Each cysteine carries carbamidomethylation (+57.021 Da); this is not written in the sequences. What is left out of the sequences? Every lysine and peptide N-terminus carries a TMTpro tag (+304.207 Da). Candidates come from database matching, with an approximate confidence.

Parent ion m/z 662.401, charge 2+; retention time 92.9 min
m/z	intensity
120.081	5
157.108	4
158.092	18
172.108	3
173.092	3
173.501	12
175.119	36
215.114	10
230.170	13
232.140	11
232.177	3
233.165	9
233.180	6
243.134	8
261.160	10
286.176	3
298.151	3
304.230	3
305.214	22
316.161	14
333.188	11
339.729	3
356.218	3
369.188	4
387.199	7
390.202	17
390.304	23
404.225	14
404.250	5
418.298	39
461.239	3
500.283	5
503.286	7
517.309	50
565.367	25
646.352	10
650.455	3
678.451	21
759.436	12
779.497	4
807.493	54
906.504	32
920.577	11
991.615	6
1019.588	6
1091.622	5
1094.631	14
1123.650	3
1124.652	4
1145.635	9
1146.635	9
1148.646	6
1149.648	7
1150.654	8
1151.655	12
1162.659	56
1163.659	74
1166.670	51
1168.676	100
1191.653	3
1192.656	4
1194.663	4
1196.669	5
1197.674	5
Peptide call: LLFEIASAR
Est. probability: 50%
Also possible: LFLEIASAR (prob. 45%)
The peaks leave doubt about the order of one residue pair.
Observed mass: 1322.787 Da
Ions assigned for the leading candidate: {"175.119": "y1", "333.188": "y3", "404.225": "y4", "517.309": "y5", "646.352": "y6", "906.504": "y8", "418.298": "b1", "678.451": "b3", "807.493": "b4", "920.577": "b5", "991.615": "b6", "157.108": "y1-H2O", "158.092": "y1-NH3", "316.161": "y3-NH3", "387.199": "y4-NH3", "500.283": "y5-NH3", "390.304": "a1", "650.455": "a3", "779.497": "a4", "390.202": "internal LFE", "461.239": "internal FEIA", "503.286": "internal LFEI", "120.081": "imm(F)", "305.214": "cleaved tag"}

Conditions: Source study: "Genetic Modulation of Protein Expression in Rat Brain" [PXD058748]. Species sampled: Rattus norvegicus. The sample: material: whole brain. Peptides were generated by digestion with trypsin. Acquisition: HCD on Orbitrap Fusion.